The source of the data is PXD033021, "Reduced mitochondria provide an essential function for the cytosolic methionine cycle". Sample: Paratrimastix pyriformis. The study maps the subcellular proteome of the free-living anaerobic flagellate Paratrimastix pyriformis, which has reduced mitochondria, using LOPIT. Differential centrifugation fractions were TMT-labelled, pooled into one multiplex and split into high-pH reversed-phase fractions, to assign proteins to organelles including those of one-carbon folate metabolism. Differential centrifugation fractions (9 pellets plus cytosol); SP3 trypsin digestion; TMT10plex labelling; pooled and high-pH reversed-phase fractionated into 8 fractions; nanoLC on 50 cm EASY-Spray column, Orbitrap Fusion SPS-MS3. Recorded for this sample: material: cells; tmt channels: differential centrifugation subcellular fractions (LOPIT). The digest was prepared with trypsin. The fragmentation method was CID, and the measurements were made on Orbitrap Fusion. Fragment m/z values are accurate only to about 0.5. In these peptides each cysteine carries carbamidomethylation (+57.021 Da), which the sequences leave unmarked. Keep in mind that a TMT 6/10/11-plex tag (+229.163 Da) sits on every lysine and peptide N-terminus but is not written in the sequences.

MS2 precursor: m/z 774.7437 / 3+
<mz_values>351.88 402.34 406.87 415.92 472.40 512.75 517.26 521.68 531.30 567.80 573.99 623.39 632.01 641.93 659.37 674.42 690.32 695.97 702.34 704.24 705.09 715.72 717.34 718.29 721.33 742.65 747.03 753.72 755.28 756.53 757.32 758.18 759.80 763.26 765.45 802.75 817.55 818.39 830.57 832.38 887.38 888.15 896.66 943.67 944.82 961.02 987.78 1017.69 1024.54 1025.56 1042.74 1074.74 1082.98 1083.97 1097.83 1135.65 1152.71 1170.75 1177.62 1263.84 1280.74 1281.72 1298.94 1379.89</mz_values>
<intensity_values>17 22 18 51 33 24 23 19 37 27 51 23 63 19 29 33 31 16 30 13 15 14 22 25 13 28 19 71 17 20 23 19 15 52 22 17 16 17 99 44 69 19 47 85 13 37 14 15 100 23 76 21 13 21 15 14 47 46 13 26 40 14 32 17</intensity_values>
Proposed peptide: WTGQQLVQQHDIQELNR
Posterior probability: 0.99
PTMs: only the fixed ones; Chemical formula: C98[13C]4H161N30[15N]O31; Mass error: +0.6 ppm; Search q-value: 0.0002; Organism: Paratrimastix pyriformis; Precursor neutral mass: 2321.209 Da
Interpreted peaks:
- 402.34: y3
- 531.30: y4
- 659.37: y5
- 887.38: y7
- 1024.54: y8
- 512.75: y8 2+
- 1152.71: y9
- 1280.74: y10
- 1379.89: y11
- 690.32: y11 2+
- 747.03: y12 2+
- 517.26: b2
- 702.34: b4
- 830.57: b5
- 943.67: b6
- 1042.74: b7
- 1170.75: b8
- 1298.94: b9
- 832.38: b12 2+
- 896.66: b13 2+
- 961.02: b14 2+
- 1017.69: b15 2+
- 1074.74: b16 2+
- 944.82: b6 13C
- 1025.56: y8 13C
- 1281.72: y10 13C